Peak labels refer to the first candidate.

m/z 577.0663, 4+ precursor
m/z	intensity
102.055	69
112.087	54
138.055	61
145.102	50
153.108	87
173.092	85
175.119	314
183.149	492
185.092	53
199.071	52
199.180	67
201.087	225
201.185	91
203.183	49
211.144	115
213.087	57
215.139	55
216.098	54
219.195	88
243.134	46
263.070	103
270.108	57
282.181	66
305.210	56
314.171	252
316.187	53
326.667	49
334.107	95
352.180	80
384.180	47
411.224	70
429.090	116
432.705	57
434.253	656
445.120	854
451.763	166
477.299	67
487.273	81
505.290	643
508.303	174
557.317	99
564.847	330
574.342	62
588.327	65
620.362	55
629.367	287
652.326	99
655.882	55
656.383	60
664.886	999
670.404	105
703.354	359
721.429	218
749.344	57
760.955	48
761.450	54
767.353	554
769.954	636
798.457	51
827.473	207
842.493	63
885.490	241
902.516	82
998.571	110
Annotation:
y12(2+)	664.886
b1	434.253
b2	505.290
y14(2+)	769.954
b4	767.353
PI-CO internal	183.149
b4-CH4SO	703.354
y10(2+)	564.847
y1	175.119
y11(2+)	629.367
IAE internal	314.171
y8-NH3	885.490
AE internal	201.087
y13(2+)	721.429
y15(2+)	827.473
y9(2+)	508.303
y8(2+)	451.763
PI internal	211.144
y9-NH3	998.571
y6-NH3	670.404
M[Oxidation]D internal	263.070
b3	652.326
y5-NH3	557.317
AM[Oxidation]D internal	334.107
AE-CO internal	173.092
y8	902.516
PIAE internal	411.224
imm(E)	102.055
a2	477.299
PIA internal	282.181
b3-CH4SO	588.327
y5	574.342
y12-H2O(2+) M+1	656.383
b4-H2O	749.344
DP internal	213.087
whole tag	305.210
EL-CO internal	215.139
y11-H2O(2+)	620.362
y12-H2O(2+)	655.882
y14-H2O(2+) M+1	761.450
imm(R-NH3)	112.087
SQ internal	216.098
DP-CO internal	185.092
y7-NH3	798.457
y14-H2O(2+)	760.955
EL internal	243.134
Top hit: [iTRAQ8plex]-EAM[Oxidation]DPIAELLSQLSGVRR
Estimated probability: 0.99
Elemental formula: C91[13C]7H169N28[15N]O32S
Error: -2.3 ppm
Explained intensity: 81%
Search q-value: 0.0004
Residues the ladder does not order: S11-L13, S14-R17

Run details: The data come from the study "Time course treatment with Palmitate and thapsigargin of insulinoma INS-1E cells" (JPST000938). The sample is from Rattus rattus. Proteolysis was carried out with trypsin. The measurements used LTQ Orbitrap Velos as the mass spectrometer and HCD for fragmentation.